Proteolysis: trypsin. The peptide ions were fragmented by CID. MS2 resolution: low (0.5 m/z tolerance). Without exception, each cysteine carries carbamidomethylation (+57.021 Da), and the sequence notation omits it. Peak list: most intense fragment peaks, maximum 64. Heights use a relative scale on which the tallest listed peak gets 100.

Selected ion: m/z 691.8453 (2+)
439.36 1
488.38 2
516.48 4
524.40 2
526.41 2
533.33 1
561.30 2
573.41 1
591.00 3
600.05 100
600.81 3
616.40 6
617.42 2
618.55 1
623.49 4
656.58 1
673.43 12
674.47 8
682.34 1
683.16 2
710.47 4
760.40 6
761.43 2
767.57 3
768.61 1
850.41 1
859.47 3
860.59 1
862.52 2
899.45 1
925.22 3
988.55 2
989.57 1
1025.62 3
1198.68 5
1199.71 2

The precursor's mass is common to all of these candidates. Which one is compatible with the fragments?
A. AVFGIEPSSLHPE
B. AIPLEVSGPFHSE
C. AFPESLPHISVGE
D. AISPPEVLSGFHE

(B)

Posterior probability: 99%
Peak assignments: 616.40 [y(5)], 673.43 [y(6)], 760.40 [y(7)], 859.47 [y(8)], 988.55 [y(9)], 1198.68 [y(11)], 600.05 [y(11)^2+], 623.49 [b(6)], 710.47 [b(7)], 767.57 [b(8)], 591.00 [y(11)-H2O^2+], 683.16 [parent-H2O^2+], 617.42 [y(5) iso1], 761.43 [y(7) iso1], 768.61 [b(8) iso1], 860.59 [y(8) iso1], 989.57 [y(9) iso1], 1199.71 [y(11) iso1]